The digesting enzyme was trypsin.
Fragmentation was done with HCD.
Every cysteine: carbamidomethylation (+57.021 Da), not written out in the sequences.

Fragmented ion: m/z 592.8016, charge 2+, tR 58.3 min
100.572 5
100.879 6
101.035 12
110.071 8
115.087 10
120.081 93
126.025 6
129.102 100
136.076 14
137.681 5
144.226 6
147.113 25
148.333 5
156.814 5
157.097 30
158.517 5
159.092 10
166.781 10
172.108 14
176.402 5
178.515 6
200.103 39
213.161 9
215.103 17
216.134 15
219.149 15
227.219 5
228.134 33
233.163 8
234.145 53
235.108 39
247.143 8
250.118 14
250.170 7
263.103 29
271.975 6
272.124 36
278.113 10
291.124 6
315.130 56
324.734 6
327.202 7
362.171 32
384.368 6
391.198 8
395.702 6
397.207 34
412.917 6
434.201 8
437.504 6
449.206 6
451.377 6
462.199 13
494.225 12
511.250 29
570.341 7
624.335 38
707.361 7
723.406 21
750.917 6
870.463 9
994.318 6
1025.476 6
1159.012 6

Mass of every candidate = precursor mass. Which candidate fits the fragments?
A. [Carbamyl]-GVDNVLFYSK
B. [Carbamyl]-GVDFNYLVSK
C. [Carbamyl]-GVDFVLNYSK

C, sequence [Carbamyl]-GVDFVLNYSK. Match counts for b and y ions: 7 for A, 8 for B and 10 for C.

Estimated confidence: 0.99
Explained peaks:
- y1, 147.113
- y2, 234.145
- y3, 397.207
- y4, 511.250
- y5, 624.335
- y6, 723.406
- b1, 101.035
- b2, 200.103
- b3, 315.130
- b4, 462.199
- y1-H2O, 129.102
- y2-H2O, 216.134
- y4-NH3, 494.225
- a2, 172.108
- a4, 434.201
- int(VL), 213.161
- int(VD), 215.103
- int(FV-CO), 219.149
- int(LN), 228.134
- int(DF-CO), 235.108
- int(FV), 247.143
- int(NY-CO), 250.118
- int(DF), 263.103
- int(NY), 278.113
- int(VLN), 327.202
- int(VDF), 362.171
- int(LNY), 391.198
- imm. F, 120.081
- imm. Y, 136.076